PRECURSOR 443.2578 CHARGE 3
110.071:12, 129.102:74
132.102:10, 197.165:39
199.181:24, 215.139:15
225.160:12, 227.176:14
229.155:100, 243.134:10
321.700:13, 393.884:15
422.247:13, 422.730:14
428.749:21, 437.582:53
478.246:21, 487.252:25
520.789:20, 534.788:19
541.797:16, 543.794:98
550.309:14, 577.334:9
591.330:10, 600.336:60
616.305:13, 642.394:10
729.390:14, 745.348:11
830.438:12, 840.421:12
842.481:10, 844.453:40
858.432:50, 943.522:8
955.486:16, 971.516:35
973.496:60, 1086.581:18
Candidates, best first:
1. KILESDRKEPL: high, 99%
Calculated mass: 1326.7507 Da | Error: +0.6 ppm | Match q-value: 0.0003 | Protein match: Carbamoyl-phosphate synthase [ammonia], mitochondrial (CPS1, P31327) | Protein positions: 280-290 | Residues the ladder does not order: S5-D6, K8-E9
Assigned peaks:
m/z 132.102: y1
m/z 229.155: y2
m/z 642.394: y5
m/z 321.700: y5^2
m/z 844.453: y7
m/z 422.730: y7^2
m/z 973.496: y8
m/z 487.252: y8^2
m/z 1086.581: y9
m/z 543.794: y9^2
m/z 600.336: y10^2
m/z 842.481: b7
m/z 550.309: b9^2
m/z 955.486: y8-18
m/z 478.246: y8-18^2
m/z 534.788: y9-18^2
m/z 591.330: y10-18^2
m/z 225.160: b2-17
m/z 541.797: b9-17^2
m/z 437.582: precursor-17^3
m/z 199.181: int IL-28
m/z 215.139: int LE-28
m/z 227.176: int IL
m/z 243.134: int LE

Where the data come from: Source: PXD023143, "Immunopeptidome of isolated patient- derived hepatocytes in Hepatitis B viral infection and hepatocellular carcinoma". In terms of species, the sample is from Homo sapiens. Sample conditions: extract: HLA-I bound peptides (immunoprecipitation). These peptides were analyzed without prior protease digestion. The instrument was Orbitrap Fusion Lumos, and the fragmentation method was HCD.